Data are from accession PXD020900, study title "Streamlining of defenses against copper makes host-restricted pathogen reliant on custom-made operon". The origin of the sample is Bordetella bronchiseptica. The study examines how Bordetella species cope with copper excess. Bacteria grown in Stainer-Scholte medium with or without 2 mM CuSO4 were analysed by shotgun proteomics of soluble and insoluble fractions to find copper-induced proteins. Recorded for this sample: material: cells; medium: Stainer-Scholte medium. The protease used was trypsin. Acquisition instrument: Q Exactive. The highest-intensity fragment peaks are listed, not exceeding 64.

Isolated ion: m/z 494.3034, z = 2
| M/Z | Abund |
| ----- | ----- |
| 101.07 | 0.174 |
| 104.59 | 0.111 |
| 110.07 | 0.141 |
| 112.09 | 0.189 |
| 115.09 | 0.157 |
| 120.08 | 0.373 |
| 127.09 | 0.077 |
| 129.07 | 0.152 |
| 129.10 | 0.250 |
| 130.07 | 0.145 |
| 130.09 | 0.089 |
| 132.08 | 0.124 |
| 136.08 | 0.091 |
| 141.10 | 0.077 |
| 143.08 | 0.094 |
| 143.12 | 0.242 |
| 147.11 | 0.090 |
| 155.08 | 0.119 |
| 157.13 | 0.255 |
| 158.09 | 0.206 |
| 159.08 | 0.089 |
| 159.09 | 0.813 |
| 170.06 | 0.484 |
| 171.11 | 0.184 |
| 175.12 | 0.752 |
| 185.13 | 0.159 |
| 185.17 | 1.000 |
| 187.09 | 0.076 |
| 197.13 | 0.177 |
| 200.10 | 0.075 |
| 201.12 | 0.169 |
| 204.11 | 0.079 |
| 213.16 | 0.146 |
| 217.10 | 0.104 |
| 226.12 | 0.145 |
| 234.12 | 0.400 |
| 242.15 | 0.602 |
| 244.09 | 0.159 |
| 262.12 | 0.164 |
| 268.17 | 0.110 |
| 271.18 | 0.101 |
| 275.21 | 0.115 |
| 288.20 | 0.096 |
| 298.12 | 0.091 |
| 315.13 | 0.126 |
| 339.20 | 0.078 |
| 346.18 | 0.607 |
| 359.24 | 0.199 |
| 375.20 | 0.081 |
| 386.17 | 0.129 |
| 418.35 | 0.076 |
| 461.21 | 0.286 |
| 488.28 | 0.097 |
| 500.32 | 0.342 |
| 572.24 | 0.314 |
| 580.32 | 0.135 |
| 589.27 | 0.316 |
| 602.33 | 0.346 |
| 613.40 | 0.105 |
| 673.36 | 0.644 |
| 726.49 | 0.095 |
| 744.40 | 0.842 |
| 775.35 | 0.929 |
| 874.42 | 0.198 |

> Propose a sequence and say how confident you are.
NFLIPQKK
Posterior probability: 0.99

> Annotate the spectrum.
101.07: imm(Q)
120.08: imm(F)
129.10: y1-H2O
130.09: y1-NH3
147.11: y1
234.12: a2
242.15: y4-NH3++
262.12: b2
275.21: y2
375.20: b3
488.28: b4
500.32: y4
613.40: y5
726.49: y6
Probable co-eluting peptide: AGLAANEAIR/2 at m/z 493.28, with b2 129.07, y1 175.12, y2 288.20, y3 359.24, y5 602.33, y6 673.36, y7 744.40